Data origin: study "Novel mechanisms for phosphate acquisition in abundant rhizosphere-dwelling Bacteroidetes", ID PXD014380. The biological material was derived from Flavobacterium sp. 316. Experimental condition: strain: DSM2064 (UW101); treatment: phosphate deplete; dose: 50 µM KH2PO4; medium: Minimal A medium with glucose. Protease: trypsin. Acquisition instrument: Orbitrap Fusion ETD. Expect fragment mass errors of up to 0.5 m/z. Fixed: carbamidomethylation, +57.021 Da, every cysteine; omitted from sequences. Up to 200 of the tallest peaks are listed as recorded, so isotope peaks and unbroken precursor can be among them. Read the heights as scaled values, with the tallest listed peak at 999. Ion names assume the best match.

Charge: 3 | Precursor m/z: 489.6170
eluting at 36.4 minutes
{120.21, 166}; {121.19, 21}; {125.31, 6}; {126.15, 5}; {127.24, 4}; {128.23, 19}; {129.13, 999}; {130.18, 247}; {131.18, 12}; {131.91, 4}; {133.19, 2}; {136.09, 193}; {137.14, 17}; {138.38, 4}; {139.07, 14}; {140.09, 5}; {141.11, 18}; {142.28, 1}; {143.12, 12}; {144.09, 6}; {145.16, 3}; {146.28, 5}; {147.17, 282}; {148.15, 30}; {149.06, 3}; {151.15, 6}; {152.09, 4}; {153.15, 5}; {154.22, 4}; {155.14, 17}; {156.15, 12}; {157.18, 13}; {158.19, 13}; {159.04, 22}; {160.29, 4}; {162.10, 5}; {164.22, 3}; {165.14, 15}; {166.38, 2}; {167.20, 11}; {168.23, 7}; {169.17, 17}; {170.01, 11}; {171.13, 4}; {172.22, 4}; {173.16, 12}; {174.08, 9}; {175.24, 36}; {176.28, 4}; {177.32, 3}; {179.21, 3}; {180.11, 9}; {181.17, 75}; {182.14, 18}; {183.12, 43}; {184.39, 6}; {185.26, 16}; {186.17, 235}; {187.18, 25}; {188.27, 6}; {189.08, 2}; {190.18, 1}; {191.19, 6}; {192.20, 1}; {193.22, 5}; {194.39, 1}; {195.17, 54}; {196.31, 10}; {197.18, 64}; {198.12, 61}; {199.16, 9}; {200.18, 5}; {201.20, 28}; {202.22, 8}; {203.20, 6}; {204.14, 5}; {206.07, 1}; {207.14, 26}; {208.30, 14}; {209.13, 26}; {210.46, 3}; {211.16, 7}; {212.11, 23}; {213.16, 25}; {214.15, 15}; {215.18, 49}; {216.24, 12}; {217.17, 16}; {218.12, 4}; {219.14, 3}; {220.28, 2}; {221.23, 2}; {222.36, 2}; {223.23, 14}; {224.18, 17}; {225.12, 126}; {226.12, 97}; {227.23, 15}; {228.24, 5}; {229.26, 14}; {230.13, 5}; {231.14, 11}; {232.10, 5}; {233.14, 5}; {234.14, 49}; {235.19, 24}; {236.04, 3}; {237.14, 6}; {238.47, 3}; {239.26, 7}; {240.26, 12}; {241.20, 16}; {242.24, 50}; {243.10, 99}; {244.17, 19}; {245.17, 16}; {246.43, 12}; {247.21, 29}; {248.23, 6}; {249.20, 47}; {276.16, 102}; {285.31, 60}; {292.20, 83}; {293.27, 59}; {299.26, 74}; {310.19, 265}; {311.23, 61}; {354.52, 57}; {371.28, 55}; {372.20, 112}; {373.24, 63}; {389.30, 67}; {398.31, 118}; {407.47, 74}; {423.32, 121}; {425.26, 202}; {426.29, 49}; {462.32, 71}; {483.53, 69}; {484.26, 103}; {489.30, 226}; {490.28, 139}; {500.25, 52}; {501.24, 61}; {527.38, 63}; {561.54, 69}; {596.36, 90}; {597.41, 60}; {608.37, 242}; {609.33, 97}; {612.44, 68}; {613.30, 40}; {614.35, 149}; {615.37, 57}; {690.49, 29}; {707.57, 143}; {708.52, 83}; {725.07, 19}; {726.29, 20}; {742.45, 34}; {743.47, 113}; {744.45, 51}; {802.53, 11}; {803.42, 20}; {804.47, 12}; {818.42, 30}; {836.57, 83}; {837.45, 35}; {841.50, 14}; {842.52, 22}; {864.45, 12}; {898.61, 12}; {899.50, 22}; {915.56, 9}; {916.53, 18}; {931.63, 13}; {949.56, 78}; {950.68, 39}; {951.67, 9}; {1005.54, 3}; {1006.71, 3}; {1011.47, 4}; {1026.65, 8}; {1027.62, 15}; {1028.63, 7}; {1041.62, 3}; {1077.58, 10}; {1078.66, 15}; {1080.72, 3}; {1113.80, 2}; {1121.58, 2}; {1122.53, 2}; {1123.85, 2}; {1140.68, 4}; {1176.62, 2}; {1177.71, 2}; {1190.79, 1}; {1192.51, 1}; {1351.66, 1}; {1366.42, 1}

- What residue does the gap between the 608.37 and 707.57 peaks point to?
  The interval measures 99.20 and matches valine (V), residue mass 99.07.

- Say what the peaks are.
  y1+ +K 147.17
y2+ +Y 310.19
y3+ +I 423.32
y4++ +K 276.16
y5+ +G 608.37
y6+ +V 707.57
y7+ +E 836.57
y8+ +L 949.56
b2+ +QN 243.10
y1-H2O+ 129.13
y2-H2O+ 292.20
y6-NH3+ 690.49
b2-H2O+ 225.12
b4-H2O+ 500.25
b4-NH3+ 501.24
b5-NH3+ 614.35
b6-H2O+ 742.45
b8-NH3+ 899.50
a2+ 215.18
immonium F 120.21
immonium Y 136.09
y5+ M+1 609.33
b5-NH3+ M+1 615.37
y6+ M+1 708.52
y7+ M+1 837.45
y8+ M+1 950.68

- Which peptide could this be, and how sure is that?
  QNFKLEVGKIYK, 0.99

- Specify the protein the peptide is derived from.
  CARDB domain-containing protein (NU08_1559, A0A444W037, Flavobacterium anhuiense), residues 60 to 71.

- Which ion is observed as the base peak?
  m/z 129.13 is due to y1-H2O+, that is, the last residue (K), charge 1+ after loss of water.